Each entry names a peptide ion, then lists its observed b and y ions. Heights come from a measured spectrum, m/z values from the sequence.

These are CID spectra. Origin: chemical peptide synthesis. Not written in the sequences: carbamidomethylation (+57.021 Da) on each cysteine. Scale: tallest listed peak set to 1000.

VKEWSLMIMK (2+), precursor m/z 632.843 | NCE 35
```
• (228.171, 100) (b2)
• (278.153, 50) (y2)
• (357.213, 140) (b3)
• (372.208, 20) (b6(2+))
• (391.237, 50) (y3)
• (437.728, 10) (b7(2+))
• (454.740, 10) (y7(2+))
• (494.270, 10) (b8(2+))
• (519.262, 30) (y8(2+))
• (522.278, 100) (y4)
• (543.293, 80) (b4)
• (559.790, 50) (b9(2+))
• (583.309, 550) (y9(2+))
• (722.394, 230) (y6)
• (743.409, 50) (b6)
• (874.449, 70) (b7)
• (908.473, 430) (y7)
• (987.533, 100) (b8)
• (1037.516, 1000) (y8)
• (1118.574, 130) (b9)
```

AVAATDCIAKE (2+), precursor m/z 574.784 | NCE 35
```
• (171.113, 81) (b2)
• (242.150, 135) (b3)
• (276.155, 351) (y2)
• (313.187, 189) (b4)
• (347.193, 243) (y3)
• (368.171, 297) (y6(2+))
• (414.235, 162) (b5)
• (460.277, 135) (y4)
• (489.732, 487) (y9(2+))
• (501.258, 378) (b10(2+))
• (529.262, 351) (b6)
• (539.266, 378) (y10(2+))
• (620.307, 81) (y5)
• (689.292, 81) (b7)
• (735.334, 189) (y6)
• (802.376, 243) (b8)
• (836.382, 351) (y7)
• (873.413, 1000) (b9)
• (907.419, 216) (y8)
• (978.456, 541) (y9)
• (1001.508, 541) (b10)
```

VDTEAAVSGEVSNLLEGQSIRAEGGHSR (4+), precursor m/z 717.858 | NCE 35
```
• (215.103, 20) (b2)
• (316.150, 20) (b3)
• (399.210, 30) (y3)
• (435.220, 50) (y8(2+))
• (445.193, 30) (b4)
• (456.231, 20) (y4)
• (491.762, 40) (y9(2+))
• (499.590, 30) (y14(3+))
• (513.253, 40) (y5)
• (516.230, 60) (b5)
• (535.279, 70) (y10(2+))
• (537.285, 20) (y15(3+))
• (575.299, 20) (y16(3+))
• (587.267, 110) (b6)
• (599.308, 50) (y11(2+))
• (604.310, 50) (y17(3+))
• (627.819, 320) (y12(2+))
• (637.333, 70) (y18(3+))
• (642.295, 30) (y6)
• (680.347, 50) (y19(3+))
• (686.336, 170) (b7)
• (692.340, 420) (y13(2+))
• (699.354, 270) (y20(3+))
• (728.365, 250) (y21(3+))
• (748.882, 590) (y14(2+))
• (761.388, 840) (y22(3+))
• (773.368, 50) (b8)
• (785.067, 690) (y23(3+))
• (805.424, 110) (y15(2+))
• (808.746, 570) (y24(3+))
• (851.760, 290) (y25(3+))
• (862.445, 170) (y16(2+))
• (885.442, 1000) (y26(3+))
• (898.770, 20) (b27(3+))
• (905.961, 380) (y17(2+))
• (923.785, 110) (y27(3+))
• (955.496, 120) (y18(2+))
• (959.432, 30) (b10)
• (982.518, 20) (y9)
• (1020.017, 30) (y19(2+))
• (1048.528, 70) (y20(2+))
• (1092.044, 150) (y21(2+))
• (1141.578, 30) (y22(2+))
• (1177.096, 10) (y23(2+))
• (1212.615, 10) (y24(2+))
```

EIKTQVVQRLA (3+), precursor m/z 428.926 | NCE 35
```
• (203.139, 20) (y2)
• (243.134, 70) (b2)
• (244.153, 30) (y4(2+))
• (293.687, 70) (y5(2+))
• (300.671, 20) (b5(2+))
• (343.221, 70) (y6(2+))
• (350.205, 100) (b6(2+))
• (359.240, 50) (y3)
• (371.229, 50) (b3)
• (399.740, 190) (b7(2+))
• (407.251, 60) (y7(2+))
• (457.775, 20) (y8(2+))
• (463.769, 10) (b8(2+))
• (487.299, 390) (y4)
• (521.822, 450) (y9(2+))
• (541.819, 70) (b9(2+))
• (578.364, 130) (y10(2+))
• (586.367, 1000) (y5)
• (598.362, 110) (b10(2+))
• (600.335, 50) (b5)
• (685.436, 40) (y6)
• (699.404, 100) (b6)
```

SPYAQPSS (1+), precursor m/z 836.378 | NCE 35
```
• (290.135, 40) (y3)
• (348.155, 70) (b3)
• (418.193, 40) (y4)
• (419.193, 120) (b4)
• (489.230, 20) (y5)
• (547.251, 1000) (b5)
• (644.304, 50) (b6)
• (652.294, 20) (y6)
• (731.336, 70) (b7)
```

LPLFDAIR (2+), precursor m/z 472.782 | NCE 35
```
• (175.119, 20) (y1)
• (211.144, 90) (b2)
• (324.228, 40) (b3)
• (359.240, 90) (y3)
• (367.713, 40) (y6(2+))
• (416.240, 1000) (y7(2+))
• (586.324, 30) (b5)
• (621.336, 260) (y5)
• (734.420, 250) (y6)
• (831.472, 80) (y7)
```

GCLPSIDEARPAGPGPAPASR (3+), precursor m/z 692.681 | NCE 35
```
• (218.059, 20) (b2)
• (331.143, 50) (b3)
• (489.262, 30) (y11(2+))
• (550.264, 10) (b10(2+))
• (567.312, 50) (y12(2+))
• (598.331, 10) (y6)
• (602.831, 20) (y13(2+))
• (628.312, 30) (b6)
• (634.309, 10) (b12(2+))
• (662.819, 30) (b13(2+))
• (667.352, 10) (y14(2+))
• (724.866, 130) (y15(2+))
• (781.408, 30) (y16(2+))
• (824.924, 30) (y17(2+))
• (873.450, 1000) (y18(2+))
• (929.992, 140) (y19(2+))
• (977.516, 10) (y11)
• (1099.520, 10) (b10)
```

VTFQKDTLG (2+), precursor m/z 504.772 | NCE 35
```
• (189.123, 60) (y2)
• (201.123, 310) (b2)
• (290.171, 10) (y3)
• (331.179, 30) (y6(2+))
• (348.192, 30) (b3)
• (405.198, 1000) (y4)
• (410.714, 70) (b7(2+))
• (455.237, 170) (y8(2+))
• (467.256, 920) (b8(2+))
• (476.250, 240) (b4)
• (533.293, 240) (y5)
• (604.345, 50) (b5)
• (661.352, 260) (y6)
• (719.372, 40) (b6)
• (808.420, 950) (y7)
• (820.420, 330) (b7)
• (909.468, 80) (y8)
```

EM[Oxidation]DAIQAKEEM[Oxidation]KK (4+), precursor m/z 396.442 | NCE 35
```
• (211.625, 40) (y3(2+))
• (275.208, 30) (y2)
• (276.147, 10) (y4(2+))
• (293.825, 10) (y7(3+))
• (336.511, 340) (y8(3+))
• (374.206, 480) (y9(3+))
• (436.227, 1000) (y11(3+))
• (440.234, 170) (y7(2+))
• (463.149, 50) (b4)
• (479.551, 10) (b12(3+))
• (485.239, 40) (y12(3+))
• (504.263, 270) (y8(2+))
• (560.805, 60) (y9(2+))
• (576.233, 10) (b5)
```